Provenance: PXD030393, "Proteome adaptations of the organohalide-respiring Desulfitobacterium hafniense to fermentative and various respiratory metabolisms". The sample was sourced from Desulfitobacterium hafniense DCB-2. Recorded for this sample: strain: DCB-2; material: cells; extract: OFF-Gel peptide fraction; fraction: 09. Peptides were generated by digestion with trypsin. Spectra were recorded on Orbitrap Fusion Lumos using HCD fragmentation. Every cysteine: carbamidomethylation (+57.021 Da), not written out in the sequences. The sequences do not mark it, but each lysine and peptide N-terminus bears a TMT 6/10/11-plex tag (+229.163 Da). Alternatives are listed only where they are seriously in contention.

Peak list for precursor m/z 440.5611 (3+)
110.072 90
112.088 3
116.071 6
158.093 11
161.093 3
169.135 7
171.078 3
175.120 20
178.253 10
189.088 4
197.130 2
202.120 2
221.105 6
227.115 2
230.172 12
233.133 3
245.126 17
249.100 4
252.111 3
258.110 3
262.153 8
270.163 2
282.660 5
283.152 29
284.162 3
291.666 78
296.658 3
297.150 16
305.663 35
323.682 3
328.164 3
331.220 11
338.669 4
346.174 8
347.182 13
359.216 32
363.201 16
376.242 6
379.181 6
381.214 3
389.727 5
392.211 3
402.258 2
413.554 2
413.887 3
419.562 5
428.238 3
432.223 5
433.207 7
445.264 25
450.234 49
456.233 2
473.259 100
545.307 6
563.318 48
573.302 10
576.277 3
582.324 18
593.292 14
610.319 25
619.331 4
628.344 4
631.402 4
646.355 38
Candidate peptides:
#1 ENHM[Oxidation]LSTSR	very high
Mods: oxidation on M4
Chemical formula: C50[13C]4H91N16[15N]O19S
Calculated mass: 1318.6502 Da
Source protein: Transcriptional regulator, XRE family (Dhaf_1696, B8FPS8)
Location: 12-20
Taxon: Desulfitobacterium hafniense
Observed mass: 1318.661 Da
Explained peaks: 473.259 [b2], 110.072 [H immonium], 450.234 [y4], 563.318 [y5], 646.355 [y6-64], 305.663 [b3^2], 359.216 [b1], 610.319 [b3], 445.264 [a2], 175.120 [y1], 582.324 [a3], 245.126 [y2-17], 363.201 [y3], 297.150 [b3-17^2], 593.292 [b3-17], 230.172 [cleaved tag], 158.093 [y1-17], 331.220 [a1], 262.153 [y2], 346.174 [y3-17], 433.207 [y4-17], 545.307 [y5-18], 379.181 [b4^2], 432.223 [y4-18], 189.088 [int. ST], 161.093 [int. ST-28], 112.088 [R-17 immonium], 171.078 [int. ST-18], 296.658 [b3-18^2], 252.111 [int. NH], 456.233 [b2-17]